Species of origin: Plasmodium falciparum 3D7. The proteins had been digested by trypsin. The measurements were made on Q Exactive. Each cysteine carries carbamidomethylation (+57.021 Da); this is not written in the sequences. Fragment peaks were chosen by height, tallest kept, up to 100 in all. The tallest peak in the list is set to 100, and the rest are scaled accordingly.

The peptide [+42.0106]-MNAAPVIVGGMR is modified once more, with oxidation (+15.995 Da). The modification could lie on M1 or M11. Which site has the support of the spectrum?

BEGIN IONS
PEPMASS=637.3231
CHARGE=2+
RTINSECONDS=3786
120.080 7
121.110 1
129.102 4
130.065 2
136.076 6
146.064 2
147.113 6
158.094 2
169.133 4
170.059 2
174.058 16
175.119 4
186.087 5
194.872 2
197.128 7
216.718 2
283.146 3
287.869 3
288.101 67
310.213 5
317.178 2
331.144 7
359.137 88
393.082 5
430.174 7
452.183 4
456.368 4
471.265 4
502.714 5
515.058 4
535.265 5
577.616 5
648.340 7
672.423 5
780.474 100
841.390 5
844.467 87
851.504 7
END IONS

Checked against b2 at 288.101, b3 at 359.137 and y8 at 844.467: M11 fits, no fit for M1. Position of the modification: M11. Written out: [+42.0106]-MNAAPVIVGGM[+15.9949]R.

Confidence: 0.99
Fragment assignments:
780.47: y8-64
359.14: b3
844.47: y8
288.10: b2
174.06: b1
197.13: internal-PV
331.14: a3
430.17: b4
851.50: y9-64
535.27: y5
186.09: internal-NA
310.21: internal-PVI
471.27: y5-64
175.12: y1
169.13: internal-PV-28
146.06: a1
158.09: y1-17